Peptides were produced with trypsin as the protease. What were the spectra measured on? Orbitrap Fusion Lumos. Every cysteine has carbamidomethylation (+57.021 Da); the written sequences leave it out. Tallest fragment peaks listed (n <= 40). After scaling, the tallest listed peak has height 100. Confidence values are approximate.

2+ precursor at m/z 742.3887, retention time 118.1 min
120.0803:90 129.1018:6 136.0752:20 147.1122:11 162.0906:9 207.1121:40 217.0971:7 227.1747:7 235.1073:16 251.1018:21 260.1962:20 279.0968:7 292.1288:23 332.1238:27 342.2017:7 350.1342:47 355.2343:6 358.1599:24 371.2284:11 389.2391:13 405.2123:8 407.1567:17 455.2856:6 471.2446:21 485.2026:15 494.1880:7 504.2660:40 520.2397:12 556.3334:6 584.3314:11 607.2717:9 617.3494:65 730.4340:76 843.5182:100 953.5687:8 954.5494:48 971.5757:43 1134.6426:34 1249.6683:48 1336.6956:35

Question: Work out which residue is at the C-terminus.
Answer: Lysine, i.e. K.

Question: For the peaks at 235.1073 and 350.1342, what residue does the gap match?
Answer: Gap 115.0269: aspartate (D), residue mass 115.0269.

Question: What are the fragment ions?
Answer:
147.1122: y1 +K
260.1962: y2 +L
389.2391: y3 +E
504.2660: y4 +D
617.3494: y5 +L
730.4340: y6 +I
843.5182: y7 +L
971.5757: y8 +Q
1134.6426: y9 +Y
1249.6683: y10 +D
1336.6956: y11 +S
235.1073: b2 +FS
350.1342: b3 +D
129.1018: y1-H2O
371.2284: y3-H2O
953.5687: y8-H2O
954.5494: y8-NH3
217.0971: b2-H2O
332.1238: b3-H2O
207.1121: a2
227.1747: internal-LI
251.1018: internal-DY-CO
279.0968: internal-DY
292.1288: internal-YQ
342.2017: internal-ILD
355.2343: internal-QLI
358.1599: internal-LDE
405.2123: internal-YQL
407.1567: internal-DYQ
455.2856: internal-LILD
471.2446: internal-ILDE
494.1880: internal-SDYQ
520.2397: internal-DYQL
120.0803: Imm-F
136.0752: Imm-Y

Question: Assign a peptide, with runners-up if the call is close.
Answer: FSDYQLILDELK (firm)

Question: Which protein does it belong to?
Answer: 6-phospho 3-hexuloisomerase (QU38_09870, A0AA40MHR2), residues 4 to 15 (other genes whose proteins hold it: 2).

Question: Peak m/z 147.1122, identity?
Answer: That peak, m/z 147.1122, is y1: the last residue (K), charge 1+.

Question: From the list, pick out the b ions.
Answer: b2 and b3.

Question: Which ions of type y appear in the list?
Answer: y1, y2, y3, y4, y5, y6, y7, y8, y9, y10 and y11.